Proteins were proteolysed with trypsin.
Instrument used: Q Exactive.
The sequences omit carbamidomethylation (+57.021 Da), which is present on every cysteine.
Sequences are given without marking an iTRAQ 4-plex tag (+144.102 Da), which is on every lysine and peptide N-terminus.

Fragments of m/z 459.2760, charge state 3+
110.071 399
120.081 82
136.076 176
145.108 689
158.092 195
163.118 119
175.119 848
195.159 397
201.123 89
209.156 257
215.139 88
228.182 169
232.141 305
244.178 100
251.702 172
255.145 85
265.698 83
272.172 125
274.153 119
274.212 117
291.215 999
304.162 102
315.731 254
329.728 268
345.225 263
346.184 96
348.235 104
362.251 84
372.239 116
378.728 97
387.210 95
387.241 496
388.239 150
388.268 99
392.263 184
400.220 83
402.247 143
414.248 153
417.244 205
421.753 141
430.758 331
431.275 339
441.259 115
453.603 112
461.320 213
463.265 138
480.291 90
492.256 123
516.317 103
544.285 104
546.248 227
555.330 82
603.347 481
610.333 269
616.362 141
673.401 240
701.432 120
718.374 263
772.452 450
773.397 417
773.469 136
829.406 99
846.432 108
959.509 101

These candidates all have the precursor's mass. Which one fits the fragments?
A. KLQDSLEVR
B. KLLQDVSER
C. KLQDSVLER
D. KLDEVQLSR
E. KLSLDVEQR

Answer: C (KLQDSVLER).

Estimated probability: 99%
Interpreted peaks: whole tag = 145.11, y1-17 = 158.09, y1 = 175.12, b1(2+) = 209.16, b2(2+) = 265.70, y2 = 304.16, b3(2+) = 329.73, b4-17(2+) = 378.73, b4(2+) = 387.24, y3-17 = 400.22, y3 = 417.24, b5-18(2+) = 421.75, b5(2+) = 430.76, precursor-17(3+) = 453.60, b6(2+) = 480.29, y4 = 516.32, y5 = 603.35, y6 = 718.37, b4 = 773.47, y7-17 = 829.41, y7 = 846.43, y8 = 959.51